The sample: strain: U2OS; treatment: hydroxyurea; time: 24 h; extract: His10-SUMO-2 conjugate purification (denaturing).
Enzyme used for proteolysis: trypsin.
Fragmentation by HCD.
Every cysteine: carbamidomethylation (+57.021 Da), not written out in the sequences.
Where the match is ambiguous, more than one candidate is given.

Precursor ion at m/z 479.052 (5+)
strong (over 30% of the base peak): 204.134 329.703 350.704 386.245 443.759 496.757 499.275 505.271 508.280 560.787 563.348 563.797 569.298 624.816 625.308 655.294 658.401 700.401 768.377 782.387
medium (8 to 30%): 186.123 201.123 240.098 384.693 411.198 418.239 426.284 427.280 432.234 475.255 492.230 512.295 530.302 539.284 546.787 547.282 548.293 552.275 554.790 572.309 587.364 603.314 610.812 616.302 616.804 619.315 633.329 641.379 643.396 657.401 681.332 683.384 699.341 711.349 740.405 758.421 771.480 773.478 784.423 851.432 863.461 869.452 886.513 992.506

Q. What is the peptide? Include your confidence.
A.
1) [Carbamyl]-LLRHHYEQQQEDLARNLGK	99%

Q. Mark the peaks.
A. 186.123: y(2)-H2O; 204.134: y(2); 329.703: y(6)^2; 350.704: b(5)^2; 386.245: y(7)^2; 426.284: b(3); 432.234: b(6)^2; 443.759: y(8)^2; 496.757: b(7)^2; 499.275: y(9)-H2O^2; 508.280: y(9)^2; 552.275: b(8)-NH3^2; 560.787: b(8)^2; 563.797: y(10)-NH3^2; 572.309: y(10)^2; 587.364: y(5); 616.302: b(9)-NH3^2; 616.804: b(9)-NH3^2 isotope; 624.816: b(9)^2; 641.379: y(6)-NH3; 658.401: y(6); 700.401: b(5); 771.480: y(7); 863.461: b(6); 886.513: y(8); 992.506: b(7)

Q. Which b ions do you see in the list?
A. b3, b5, b6, b7, b8 and b9.

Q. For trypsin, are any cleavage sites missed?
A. After R3 and R15; 2 in total.